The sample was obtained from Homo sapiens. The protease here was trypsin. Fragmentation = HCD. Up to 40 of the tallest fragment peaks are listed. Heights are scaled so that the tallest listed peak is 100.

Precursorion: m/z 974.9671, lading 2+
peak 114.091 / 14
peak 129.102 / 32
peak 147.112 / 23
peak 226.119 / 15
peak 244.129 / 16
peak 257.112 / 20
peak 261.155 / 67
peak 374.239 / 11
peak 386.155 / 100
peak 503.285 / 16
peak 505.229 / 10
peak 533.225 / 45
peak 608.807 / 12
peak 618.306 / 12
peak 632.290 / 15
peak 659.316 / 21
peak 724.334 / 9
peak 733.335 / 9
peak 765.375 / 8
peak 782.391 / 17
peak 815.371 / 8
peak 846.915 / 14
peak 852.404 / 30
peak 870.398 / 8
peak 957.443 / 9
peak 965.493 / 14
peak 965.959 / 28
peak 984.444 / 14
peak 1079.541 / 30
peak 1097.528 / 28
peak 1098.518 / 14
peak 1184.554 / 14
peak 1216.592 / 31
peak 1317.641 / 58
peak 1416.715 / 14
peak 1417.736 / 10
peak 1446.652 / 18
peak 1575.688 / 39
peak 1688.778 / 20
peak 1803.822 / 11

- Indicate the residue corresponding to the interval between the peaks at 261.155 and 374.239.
  The gap comes to 113.084. The residue that fits is leucine or isoleucine (L/I), residue mass 113.084.

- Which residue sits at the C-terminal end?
  It is lysine (K).

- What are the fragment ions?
  147.112 [y1+], 261.155 [y2+], 374.239 [y3+], 503.285 [y4+], 618.306 [y5+], 765.375 [y6+], 852.404 [y7+], 965.493 [y8+], 1079.541 [y9+], 1216.592 [y10+], 608.807 [y10++], 1317.641 [y11+], 659.316 [y11++], 1416.715 [y12+], 782.391 [y13++], 846.915 [y14++], 257.112 [b2+], 386.155 [b3+], 533.225 [b4+], 632.290 [b5+], 733.335 [b6+], 870.398 [b7+], 984.444 [b8+], 1097.528 [b9+], 1184.554 [b10+], 1446.652 [b12+], 1575.688 [b13+], 1688.778 [b14+], 129.102 [y1-H2O+], 244.129 [y2-NH3+], 114.091 [a1+], 505.229 [a4+], 965.959 [precursor-H2O++]

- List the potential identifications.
  #1 (+42.01)-VDEFVTHNLSFDEINK [very strong, 99%]

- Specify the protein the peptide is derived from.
  Alcohol dehydrogenase class-3 (ADH5, P11766), residues 342 to 357.